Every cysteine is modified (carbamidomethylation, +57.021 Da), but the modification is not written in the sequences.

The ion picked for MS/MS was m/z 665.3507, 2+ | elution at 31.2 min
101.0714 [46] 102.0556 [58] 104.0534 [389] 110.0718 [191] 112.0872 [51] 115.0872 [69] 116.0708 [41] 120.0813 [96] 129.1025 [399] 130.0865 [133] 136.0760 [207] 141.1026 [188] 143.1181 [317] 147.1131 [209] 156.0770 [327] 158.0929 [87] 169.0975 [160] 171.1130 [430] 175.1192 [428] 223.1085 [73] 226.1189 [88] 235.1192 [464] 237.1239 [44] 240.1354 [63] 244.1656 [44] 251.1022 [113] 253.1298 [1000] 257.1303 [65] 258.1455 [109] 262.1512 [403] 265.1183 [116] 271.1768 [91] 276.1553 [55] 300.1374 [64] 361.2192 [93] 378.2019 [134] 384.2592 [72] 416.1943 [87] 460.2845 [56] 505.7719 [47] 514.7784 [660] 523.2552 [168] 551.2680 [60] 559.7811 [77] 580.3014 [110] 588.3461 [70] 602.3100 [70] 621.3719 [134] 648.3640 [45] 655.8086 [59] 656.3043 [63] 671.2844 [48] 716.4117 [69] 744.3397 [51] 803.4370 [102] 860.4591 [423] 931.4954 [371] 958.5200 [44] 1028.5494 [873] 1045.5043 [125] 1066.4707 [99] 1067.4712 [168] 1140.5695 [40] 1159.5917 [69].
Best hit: AVMPAGSQQVSVR
Reliability: 0.99
Modified residues: none | Chemical formula: C55H96N18O18S | Calculated monoisotopic mass: 1328.6871 Da | Error: -0.2 ppm | Explained intensity: 47% | Bonds covered: 10 of 12 | Species: Homo sapiens | Precursor neutral mass: 1328.687 Da
Annotated peaks: 1028.55 (y10), 514.78 (y10++), 171.11 (b2), 175.12 (y1), 860.46 (y8), 104.05 (imm(M)), 931.50 (y9), 143.12 (a2), 141.10 (int PA-CO), 169.10 (int PA), 580.30 (y11++), 803.44 (y7), 361.22 (y3), 226.12 (int PAG), 158.09 (y1-NH3), 588.35 (y5), 716.41 (y6), 1159.59 (y11), 300.14 (int MPA), 460.28 (y4), 112.09 (imm(R-NH3)), 505.77 (y10-H2O++), 101.07 (imm(Q))

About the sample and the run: The sample is from Homo sapiens. Experimental condition: material: liver tissue; method: LC-MS/MS, Q Exactive HF. The technique used to fragment the peptides was HCD.